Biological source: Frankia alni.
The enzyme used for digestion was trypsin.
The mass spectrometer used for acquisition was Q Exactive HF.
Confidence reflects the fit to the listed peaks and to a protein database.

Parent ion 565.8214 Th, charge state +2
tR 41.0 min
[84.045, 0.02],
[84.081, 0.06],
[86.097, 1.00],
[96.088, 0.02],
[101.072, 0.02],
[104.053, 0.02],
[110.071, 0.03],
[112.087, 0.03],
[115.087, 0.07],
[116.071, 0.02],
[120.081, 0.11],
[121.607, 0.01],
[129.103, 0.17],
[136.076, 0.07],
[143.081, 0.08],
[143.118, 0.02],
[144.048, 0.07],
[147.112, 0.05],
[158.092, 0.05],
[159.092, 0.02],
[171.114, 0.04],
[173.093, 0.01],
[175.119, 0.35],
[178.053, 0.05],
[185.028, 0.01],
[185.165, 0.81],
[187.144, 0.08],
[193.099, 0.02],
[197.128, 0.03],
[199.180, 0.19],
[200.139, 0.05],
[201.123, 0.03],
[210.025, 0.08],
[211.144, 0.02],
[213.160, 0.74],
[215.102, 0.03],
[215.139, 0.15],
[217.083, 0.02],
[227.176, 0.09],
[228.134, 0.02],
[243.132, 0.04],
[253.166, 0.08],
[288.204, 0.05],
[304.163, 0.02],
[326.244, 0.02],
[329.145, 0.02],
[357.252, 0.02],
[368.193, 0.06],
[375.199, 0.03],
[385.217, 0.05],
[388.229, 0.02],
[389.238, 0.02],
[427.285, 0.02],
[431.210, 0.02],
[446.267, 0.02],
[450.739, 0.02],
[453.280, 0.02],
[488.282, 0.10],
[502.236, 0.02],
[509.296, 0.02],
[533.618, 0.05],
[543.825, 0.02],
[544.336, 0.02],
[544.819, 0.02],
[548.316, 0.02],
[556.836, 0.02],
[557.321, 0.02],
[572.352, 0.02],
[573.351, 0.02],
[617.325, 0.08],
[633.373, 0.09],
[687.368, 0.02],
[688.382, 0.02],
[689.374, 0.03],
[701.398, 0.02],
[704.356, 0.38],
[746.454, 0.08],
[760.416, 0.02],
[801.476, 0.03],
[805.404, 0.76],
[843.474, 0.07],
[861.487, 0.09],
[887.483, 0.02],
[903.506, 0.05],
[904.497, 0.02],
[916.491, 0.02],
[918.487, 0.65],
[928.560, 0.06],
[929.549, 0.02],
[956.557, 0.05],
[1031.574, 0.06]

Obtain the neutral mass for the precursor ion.
Mass (neutral) 1129.628 Da, computed as (m/z − 1.00728) × 2.

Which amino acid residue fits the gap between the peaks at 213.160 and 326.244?
Gap: 113.084 | Match: leucine or isoleucine (L/I) | Residue mass: 113.084

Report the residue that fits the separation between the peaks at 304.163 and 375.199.
The residue matching the gap of 71.036 is alanine (A), residue mass 71.037.

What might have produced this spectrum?
VLITSELAER (0.90)

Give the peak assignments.
mz,ion
84.05,imm(E-H2O)
86.10,imm(L/I)
112.09,imm(R-NH3)
158.09,y1-NH3+
175.12,y1+
185.17,a2+
187.14,IT-CO internal
197.13,IT-H2O internal
199.18,LI-CO internal
213.16,b2+
215.14,IT internal
217.08,SE internal
227.18,LI internal
243.13,EL internal
304.16,y2+
326.24,b3+
375.20,y3+
450.74,y8-H2O++
488.28,y4+
617.33,y5+
704.36,y6+
805.40,y7+
918.49,y8+
1031.57,y9+

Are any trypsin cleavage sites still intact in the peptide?
Count: 0.

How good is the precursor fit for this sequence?
The computed m/z is 565.8244; the error is therefore -5.3 ppm.